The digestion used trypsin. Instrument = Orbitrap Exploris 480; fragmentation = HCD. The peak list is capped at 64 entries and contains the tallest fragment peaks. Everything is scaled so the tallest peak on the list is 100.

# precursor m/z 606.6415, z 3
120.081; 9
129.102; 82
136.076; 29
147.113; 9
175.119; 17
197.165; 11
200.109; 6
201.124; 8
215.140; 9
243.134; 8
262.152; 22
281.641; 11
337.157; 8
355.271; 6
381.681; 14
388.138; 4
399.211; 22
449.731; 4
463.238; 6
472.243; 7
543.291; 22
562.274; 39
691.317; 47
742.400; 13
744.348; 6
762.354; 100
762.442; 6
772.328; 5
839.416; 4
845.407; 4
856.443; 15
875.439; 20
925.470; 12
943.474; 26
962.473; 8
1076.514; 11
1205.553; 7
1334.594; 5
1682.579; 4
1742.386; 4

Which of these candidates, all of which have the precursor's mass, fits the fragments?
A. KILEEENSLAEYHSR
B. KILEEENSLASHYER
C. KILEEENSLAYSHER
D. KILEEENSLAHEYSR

The peptide is KILEEENSLAEYHSR (A). The matched b and y ions number 20 for A, 15 for B, 15 for C and 16 for D.

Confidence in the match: very strong
Matched peaks:
136.08,immonium Y
175.12,y1
200.11,y3++
201.12,internal SL
215.14,internal LE-CO
243.13,internal LE
262.15,y2
281.64,y4++
337.16,y5-H2O++
355.27,b3
381.68,y6++
388.14,internal EEE
399.21,y3
463.24,b8-H2O++
472.24,b8++
562.27,y4
691.32,y5
742.40,b6
744.35,y6-H2O
762.35,y6
839.42,b7-NH3
845.41,y14++
856.44,b7
875.44,y7
925.47,b8-H2O
943.47,b8
962.47,y8
1076.51,y9
1205.55,y10
1334.59,y11